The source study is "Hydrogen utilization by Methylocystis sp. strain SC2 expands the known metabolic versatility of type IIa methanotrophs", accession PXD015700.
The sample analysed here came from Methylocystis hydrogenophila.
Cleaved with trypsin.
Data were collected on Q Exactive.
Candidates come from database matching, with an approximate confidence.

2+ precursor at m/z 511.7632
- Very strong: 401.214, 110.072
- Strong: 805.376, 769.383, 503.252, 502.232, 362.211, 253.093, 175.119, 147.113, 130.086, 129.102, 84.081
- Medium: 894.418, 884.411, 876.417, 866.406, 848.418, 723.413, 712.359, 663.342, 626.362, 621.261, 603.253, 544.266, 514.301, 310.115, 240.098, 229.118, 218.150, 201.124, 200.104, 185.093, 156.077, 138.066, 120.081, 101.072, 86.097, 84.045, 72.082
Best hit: RVQC(cam)FGGAK 99%
Molecular formula: C43H71N15O12S; Precursor error: -0.9 ppm; Bond coverage: 4 of 8; Protein match: methylmalonate-semialdehyde dehydrogenase (CoA acylating) (F7D13_12890, A0ABX6EJC6)
Annotation: 72.082 is immonium V, 84.045 is immonium Q-NH3, 84.081 is immonium K-NH3, 101.072 is immonium Q, 120.081 is immonium F, 129.102 is y1-H2O, 130.086 is y1-NH3, 147.113 is y1, 201.124 is y2-NH3, 218.150 is y2, 503.252 is precursor-NH3++, 544.266 is b4, 805.376 is b7, 848.418 is a8, 866.406 is y8, 876.417 is b8
Another precursor seems to contribute: HDGPVDPER [z=2] - 175.119 is y1, 253.093 is b2, 310.115 is b3, 401.214 is y3, 621.261 is b6, 712.359 is y6, 769.383 is y7, 884.411 is y8